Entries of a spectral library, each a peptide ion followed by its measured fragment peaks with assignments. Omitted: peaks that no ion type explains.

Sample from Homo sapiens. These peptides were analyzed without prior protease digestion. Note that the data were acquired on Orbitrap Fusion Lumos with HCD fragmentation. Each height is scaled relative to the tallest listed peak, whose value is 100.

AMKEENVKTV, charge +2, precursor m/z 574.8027
175.0898	68	a2
201.1232	32	y2-H2O
203.0844	20	b2
219.1338	100	y2
347.2287	51	y3
460.2221	28	b4
464.7561	17	y8-H2O(2+)
472.2023	19	internal EENV
473.7635	74	y8(2+)
507.2560	22	b9-H2O(2+)
516.2624	59	b9(2+)
539.2845	35	y9(2+)
565.7975	39	prec-H2O(2+)
589.2621	17	b5
689.3802	22	y6
703.3049	26	b6
774.3771	24	a7
784.3647	18	b7-H2O
785.3499	35	b7-NH3
802.3760	100	b7
818.4264	61	y7
930.4716	62	b8
946.5222	64	y8
Match confidence: near certain

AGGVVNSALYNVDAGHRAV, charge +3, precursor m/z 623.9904
136.0757	86	imm(Y)
186.0874	45	b3
202.0821	21	internal NS
257.1608	97	a4
273.1187	38	internal NSA
285.1555	61	b4
539.3049	30	y5
551.2780	20	y10(2+)
607.8168	22	y11(2+)
610.3420	47	y6
686.8506	33	y13(2+)
725.3630	84	y7
735.3616	39	y14-NH3(2+)
743.8745	58	y14(2+)
793.4090	41	y15(2+)
824.4385	29	y8
938.4833	73	y9
1101.5403	100	y10
1214.6249	38	y11
Match confidence: near certain

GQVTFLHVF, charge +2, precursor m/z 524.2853
110.0714	9	imm(H)
120.0809	16	imm(F)
166.0863	13	y1
169.0608	41	b2-NH3
186.0874	100	b2
201.1233	7	internal VT
237.1345	14	internal HV
251.1503	9	internal LH
268.1288	5	b3-NH3
285.1558	12	b3
350.2199	7	internal LHV
398.2181	11	internal FLH
402.2135	36	y3
497.2875	8	y4-H2O
499.2664	24	internal TFLH
515.2983	16	y4
662.3669	15	y5
763.4141	41	y6
862.4823	28	y7
Match confidence: near certain